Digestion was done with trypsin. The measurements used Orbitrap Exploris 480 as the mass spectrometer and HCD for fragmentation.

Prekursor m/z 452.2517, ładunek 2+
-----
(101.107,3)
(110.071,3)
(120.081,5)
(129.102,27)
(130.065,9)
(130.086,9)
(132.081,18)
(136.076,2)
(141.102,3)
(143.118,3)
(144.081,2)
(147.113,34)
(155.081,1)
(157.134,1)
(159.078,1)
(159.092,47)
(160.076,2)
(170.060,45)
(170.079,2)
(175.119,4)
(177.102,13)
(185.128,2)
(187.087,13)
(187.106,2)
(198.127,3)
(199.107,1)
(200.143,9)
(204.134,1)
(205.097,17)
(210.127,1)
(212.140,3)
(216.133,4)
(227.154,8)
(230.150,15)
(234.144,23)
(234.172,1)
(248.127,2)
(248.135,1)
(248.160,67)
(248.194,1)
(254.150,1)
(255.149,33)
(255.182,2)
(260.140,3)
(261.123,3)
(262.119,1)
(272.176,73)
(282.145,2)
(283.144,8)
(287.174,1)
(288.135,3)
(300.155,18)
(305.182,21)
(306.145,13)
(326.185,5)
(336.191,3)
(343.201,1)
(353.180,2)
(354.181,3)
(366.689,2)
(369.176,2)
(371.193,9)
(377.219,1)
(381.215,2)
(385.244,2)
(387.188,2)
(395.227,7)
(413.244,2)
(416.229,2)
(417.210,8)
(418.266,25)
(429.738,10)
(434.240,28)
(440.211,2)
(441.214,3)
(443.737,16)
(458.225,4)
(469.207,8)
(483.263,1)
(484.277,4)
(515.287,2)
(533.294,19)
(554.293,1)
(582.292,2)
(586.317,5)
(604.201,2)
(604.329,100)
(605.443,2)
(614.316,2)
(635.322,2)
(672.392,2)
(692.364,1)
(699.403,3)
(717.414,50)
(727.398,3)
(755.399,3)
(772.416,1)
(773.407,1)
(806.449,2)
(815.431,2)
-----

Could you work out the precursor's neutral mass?
902.489 Da, the result of (m/z minus 1.00728) times 2.

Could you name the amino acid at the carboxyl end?
Lysine, symbol K.

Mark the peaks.
604.33: y(6) | 272.18: a(2) | 717.41: y(7) | 159.09: imm(W) | 147.11: y(1) | 129.10: y(1)-H2O | 418.27: y(4) | 234.14: y(2) | 305.18: y(3) | 533.29: y(5) | 300.16: int(IAD) | 443.74: parent-NH3++ | 371.19: int(ADLA) | 130.09: y(1)-NH3 | 586.32: y(6)-H2O | 216.13: y(2)-H2O | 699.40: y(7)-H2O | 101.11: imm(K) | 387.19: int(DLAS) | 515.29: y(5)-H2O | 185.13: int(IA) | 287.17: y(3)-H2O | 159.08: int(AS) | 157.13: int(IA-CO)

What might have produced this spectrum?
1. WIADLASK	very high, 99%

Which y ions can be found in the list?
y1, y2, y3, y4, y5, y6 and y7.

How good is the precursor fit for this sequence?
The mass error is +3.0 ppm, as the calculated m/z is 452.2504.

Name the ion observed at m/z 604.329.
The annotation at m/z 604.329 is y(6), which stands for the last 6 residues (ADLASK), charge 1+.